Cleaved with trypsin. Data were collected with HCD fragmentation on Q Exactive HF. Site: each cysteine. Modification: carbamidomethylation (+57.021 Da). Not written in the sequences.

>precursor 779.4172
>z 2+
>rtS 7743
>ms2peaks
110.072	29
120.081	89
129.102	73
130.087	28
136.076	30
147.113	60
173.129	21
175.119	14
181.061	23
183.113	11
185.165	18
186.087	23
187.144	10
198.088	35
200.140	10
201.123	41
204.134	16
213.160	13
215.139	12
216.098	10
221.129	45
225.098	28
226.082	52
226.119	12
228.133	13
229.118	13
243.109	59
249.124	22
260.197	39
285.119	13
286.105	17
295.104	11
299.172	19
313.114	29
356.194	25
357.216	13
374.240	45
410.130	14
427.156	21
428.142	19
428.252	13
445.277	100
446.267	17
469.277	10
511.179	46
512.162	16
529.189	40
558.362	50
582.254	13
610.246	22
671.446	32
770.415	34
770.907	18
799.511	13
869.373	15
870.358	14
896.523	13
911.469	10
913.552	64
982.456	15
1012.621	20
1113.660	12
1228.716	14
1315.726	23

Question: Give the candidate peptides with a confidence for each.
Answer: QNSDTVNQLIANLK
Est. probability: 0.99

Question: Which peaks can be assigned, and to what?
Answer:
y1-18	129.102
y1-17	130.087
y1	147.113
int(TV-28)	173.129
int(TV-18)	183.113
int(AN)	186.087
int(NL-28)	200.140
int(TV)	201.123
b2-18	225.098
b2-17	226.082
int(NL)	228.133
b2	243.109
y2	260.197
int(IAN)	299.172
b3-17	313.114
int(NQL)	356.194
y3-17	357.216
y3	374.240
b4-18	427.156
b4-17	428.142
y4-17	428.252
y4	445.277
int(NQLI)	469.277
b5-17	529.189
y5	558.362
y6	671.446
parent-18(2+)	770.415
parent-17(2+)	770.907
y7	799.511
b8-18	869.373
b8-17	870.358
y8-17	896.523
y8	913.552
b9-18	982.456
y9	1012.621
y10	1113.660
y12	1315.726

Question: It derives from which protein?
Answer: Protein irg-7 (irg-7, A0A131MBU3, Caenorhabditis elegans), residues 1561 to 1574; the same sequence is also encoded elsewhere (other genes: 1).

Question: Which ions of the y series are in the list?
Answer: y1, y2, y3, y4, y5, y6, y7, y8, y9, y10 and y12.

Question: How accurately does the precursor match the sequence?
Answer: The calculated m/z comes out at 779.4152, for an error of +2.6 ppm.

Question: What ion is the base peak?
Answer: m/z 445.277 is identified as y4, representing the last 4 residues (ANLK), charge 1+.